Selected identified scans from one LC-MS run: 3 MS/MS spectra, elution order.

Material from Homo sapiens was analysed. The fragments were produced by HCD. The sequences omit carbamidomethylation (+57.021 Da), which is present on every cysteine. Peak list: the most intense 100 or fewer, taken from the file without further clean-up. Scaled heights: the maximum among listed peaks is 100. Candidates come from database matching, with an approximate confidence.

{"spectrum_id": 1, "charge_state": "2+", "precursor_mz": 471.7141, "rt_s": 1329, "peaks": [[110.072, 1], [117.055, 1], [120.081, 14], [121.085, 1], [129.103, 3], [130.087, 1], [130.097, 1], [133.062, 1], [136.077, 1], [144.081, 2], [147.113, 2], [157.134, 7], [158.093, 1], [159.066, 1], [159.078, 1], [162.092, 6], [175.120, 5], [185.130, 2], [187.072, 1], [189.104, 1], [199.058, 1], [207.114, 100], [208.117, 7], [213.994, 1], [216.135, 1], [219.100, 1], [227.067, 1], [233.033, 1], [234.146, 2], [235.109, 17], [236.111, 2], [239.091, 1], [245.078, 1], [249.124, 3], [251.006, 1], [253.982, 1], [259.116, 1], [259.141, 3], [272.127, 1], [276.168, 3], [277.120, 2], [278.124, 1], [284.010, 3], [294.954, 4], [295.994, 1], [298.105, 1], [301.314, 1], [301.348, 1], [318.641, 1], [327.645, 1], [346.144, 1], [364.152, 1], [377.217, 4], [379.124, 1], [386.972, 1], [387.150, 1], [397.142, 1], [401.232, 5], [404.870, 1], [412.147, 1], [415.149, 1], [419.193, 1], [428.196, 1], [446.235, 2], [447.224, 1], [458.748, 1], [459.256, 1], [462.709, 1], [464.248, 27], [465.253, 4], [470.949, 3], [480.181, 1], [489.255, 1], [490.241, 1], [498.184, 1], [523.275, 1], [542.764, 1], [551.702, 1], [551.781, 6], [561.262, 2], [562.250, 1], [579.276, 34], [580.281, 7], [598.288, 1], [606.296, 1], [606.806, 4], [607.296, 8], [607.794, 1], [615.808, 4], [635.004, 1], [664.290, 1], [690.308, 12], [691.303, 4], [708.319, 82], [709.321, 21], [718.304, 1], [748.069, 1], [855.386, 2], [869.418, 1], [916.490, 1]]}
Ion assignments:
ion	m/z
y1 +R	175.12
y2 +T	276.17
y3 +T	377.22
y4 +S	464.25
y5 +D	579.28
y6 +E	708.32
y7 +F	855.39
y7²⁺	428.20
b2 +SF	235.11
b3 +E	364.15
y1-NH3	158.09
y2-NH3	259.14
y4-H2O	446.24
y4-NH3	447.22
y5-H2O	561.26
y5-NH3	562.25
y6-H2O	690.31
y7-H2O²⁺	419.19
b3-H2O	346.14
a2	207.11
precursor-H2O²⁺	462.71
int. ED-H2O	227.07
int. ED	245.08
int. FE-CO	249.12
int. FE	277.12
F immonium	120.08
F immonium isotope	121.09
a2 isotope	208.12
b2 isotope	236.11
int. FE isotope	278.12
y4 isotope	465.25
y5 isotope	580.28
y6 isotope	709.32
Sequence: SFEDSTTR
Probability: 0.99
Lower-ranked matches: n/a

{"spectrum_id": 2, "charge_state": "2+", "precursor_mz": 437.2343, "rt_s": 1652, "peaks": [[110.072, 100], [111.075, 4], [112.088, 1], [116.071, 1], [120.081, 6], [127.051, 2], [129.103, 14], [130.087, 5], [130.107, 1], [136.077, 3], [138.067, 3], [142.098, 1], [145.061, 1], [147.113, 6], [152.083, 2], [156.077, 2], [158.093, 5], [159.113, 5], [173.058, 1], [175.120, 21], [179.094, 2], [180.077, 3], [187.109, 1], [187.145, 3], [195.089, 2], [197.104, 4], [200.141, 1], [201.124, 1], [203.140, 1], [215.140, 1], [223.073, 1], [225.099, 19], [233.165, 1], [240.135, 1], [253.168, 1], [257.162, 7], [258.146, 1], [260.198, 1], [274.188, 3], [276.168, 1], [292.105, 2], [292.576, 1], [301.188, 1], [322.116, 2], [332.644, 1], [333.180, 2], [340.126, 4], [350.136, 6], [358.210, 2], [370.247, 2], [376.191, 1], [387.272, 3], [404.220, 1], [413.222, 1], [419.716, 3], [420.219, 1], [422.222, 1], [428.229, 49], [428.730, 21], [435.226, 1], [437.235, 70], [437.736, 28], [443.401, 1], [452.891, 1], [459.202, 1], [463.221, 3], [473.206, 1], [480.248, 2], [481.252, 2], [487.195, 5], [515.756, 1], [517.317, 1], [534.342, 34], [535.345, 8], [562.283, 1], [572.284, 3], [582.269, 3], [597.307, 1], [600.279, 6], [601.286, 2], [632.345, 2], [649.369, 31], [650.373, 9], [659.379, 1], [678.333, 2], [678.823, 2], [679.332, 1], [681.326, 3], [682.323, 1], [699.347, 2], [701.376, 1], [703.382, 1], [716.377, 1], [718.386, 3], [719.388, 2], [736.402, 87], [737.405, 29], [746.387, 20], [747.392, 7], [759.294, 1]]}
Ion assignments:
ion	m/z
y1 +R	175.12
y2 +V	274.19
y3 +I	387.27
y4 +F	534.34
y5 +D	649.37
y6 +S	736.40
b2 +HS	225.10
b3 +D	340.13
b4 +F	487.20
b5 +I	600.28
b6 +V	699.35
y1-NH3	158.09
y2-NH3	257.16
y3-NH3	370.25
y4-NH3	517.32
y5-NH3	632.35
y6-H2O	718.39
b3-H2O	322.12
b5-H2O	582.27
a2	197.10
a4	459.20
a5	572.28
precursor-H2O²⁺	428.23
precursor²⁺	437.24
int. SDF	350.14
int. SDFI	463.22
H immonium	110.07
R-NH3 immonium	112.09
F immonium	120.08
H immonium isotope	111.08
precursor-H2O²⁺ isotope	428.73
precursor²⁺ isotope	437.74
y4 isotope	535.35
b5 isotope	601.29
y5 isotope	650.37
y6-H2O isotope	719.39
y6 isotope	737.41
Sequence: HSDFIVR
Probability: 0.99
Lower-ranked matches: n/a

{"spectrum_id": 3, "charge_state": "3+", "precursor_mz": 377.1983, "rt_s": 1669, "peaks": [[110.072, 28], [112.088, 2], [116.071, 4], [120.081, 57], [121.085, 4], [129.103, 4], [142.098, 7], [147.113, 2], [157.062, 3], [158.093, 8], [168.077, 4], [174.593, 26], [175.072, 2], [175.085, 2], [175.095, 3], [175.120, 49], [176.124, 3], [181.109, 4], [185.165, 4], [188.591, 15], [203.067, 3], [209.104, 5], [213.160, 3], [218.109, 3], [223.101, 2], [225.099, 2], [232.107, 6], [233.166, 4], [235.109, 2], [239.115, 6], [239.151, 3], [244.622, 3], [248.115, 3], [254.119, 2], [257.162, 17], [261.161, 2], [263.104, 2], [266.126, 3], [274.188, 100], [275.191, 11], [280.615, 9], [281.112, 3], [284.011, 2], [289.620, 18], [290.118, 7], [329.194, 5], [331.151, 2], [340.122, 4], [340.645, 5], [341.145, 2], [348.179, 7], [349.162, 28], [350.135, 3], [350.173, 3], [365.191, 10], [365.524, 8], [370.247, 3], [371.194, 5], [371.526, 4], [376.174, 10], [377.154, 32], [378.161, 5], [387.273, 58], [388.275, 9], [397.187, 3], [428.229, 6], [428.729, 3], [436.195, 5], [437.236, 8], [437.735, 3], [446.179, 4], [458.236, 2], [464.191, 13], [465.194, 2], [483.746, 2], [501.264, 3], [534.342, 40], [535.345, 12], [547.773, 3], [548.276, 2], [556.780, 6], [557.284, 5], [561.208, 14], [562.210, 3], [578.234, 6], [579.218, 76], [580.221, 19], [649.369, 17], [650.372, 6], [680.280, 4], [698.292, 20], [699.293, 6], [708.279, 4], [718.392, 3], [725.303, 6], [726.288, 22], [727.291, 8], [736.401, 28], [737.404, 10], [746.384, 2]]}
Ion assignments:
ion	m/z
y1 +R	175.12
y2 +V	274.19
y3 +I	387.27
y4 +F	534.34
y5 +D	649.37
y6 +S	736.40
y7²⁺ +H	437.24
y9²⁺ +GA	501.26
y2-NH3	257.16
y3-NH3	370.25
y6-H2O	718.39
y7-H2O²⁺	428.23
b2-H2O	168.08
b3-H2O	239.12
b4-H2O²⁺	188.59
b5-NH3	464.19
b5-H2O²⁺	232.11
b6-H2O	578.23
b6-NH3	579.22
b6-H2O²⁺	289.62
b7-H2O	725.30
b7-NH3	726.29
a2	158.09
precursor-H2O³⁺	371.19
int. SD-CO	175.07
int. AH-CO	181.11
int. IV-CO	185.17
int. SD	203.07
int. AH	209.10
int. IV	213.16
int. HS	225.10
int. FI-CO	233.17
int. DF-CO	235.11
int. FI	261.16
int. DF	263.10
int. GAH	266.13
int. SDF	350.14
H immonium	110.07
R-NH3 immonium	112.09
F immonium	120.08
F immonium isotope	121.09
y1 isotope	176.12
y2 isotope	275.19
precursor-H2O³⁺ isotope	371.53
y3 isotope	388.28
y7-H2O²⁺ isotope	428.73
y7²⁺ isotope	437.74
b5-NH3 isotope	465.19
y4 isotope	535.35
b6-NH3 isotope	580.22
y5 isotope	650.37
b7-NH3 isotope	727.29
y6 isotope	737.40
Sequence: QGAHSDFIVR
Probability: 0.99
Lower-ranked matches: n/a